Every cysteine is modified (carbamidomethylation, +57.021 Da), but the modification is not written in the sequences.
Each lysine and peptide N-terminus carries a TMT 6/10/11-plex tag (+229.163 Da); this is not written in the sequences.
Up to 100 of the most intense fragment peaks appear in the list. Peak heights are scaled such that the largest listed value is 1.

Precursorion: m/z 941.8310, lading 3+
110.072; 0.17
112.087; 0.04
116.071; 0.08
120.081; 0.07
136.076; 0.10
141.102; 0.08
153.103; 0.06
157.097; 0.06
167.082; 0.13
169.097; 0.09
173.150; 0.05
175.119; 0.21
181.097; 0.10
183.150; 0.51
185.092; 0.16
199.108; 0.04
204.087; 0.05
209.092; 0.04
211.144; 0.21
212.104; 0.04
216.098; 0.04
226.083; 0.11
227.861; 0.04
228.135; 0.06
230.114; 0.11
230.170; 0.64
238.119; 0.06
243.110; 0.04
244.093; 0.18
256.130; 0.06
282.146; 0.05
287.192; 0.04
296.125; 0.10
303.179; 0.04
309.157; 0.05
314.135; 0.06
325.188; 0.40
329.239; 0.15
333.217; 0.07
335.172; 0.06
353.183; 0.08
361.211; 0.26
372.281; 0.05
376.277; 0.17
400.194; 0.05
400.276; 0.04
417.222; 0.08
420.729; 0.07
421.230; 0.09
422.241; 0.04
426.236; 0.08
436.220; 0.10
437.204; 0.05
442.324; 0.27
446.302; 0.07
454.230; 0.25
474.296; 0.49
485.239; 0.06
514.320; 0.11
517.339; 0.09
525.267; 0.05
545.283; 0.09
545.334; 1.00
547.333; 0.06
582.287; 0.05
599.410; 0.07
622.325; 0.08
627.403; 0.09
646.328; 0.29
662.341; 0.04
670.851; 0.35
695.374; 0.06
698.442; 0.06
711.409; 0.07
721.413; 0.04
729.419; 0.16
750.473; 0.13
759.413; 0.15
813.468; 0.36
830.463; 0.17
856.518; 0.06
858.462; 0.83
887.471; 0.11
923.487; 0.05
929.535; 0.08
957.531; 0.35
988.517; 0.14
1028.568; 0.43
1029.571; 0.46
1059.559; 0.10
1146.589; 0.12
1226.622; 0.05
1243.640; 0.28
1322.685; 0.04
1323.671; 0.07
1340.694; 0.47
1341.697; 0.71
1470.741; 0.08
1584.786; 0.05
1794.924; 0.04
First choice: none found

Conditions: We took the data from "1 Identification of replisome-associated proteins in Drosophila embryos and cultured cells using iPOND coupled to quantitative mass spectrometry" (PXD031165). Sample species: Drosophila melanogaster. Digestion protease: trypsin. Fragmentation type: HCD.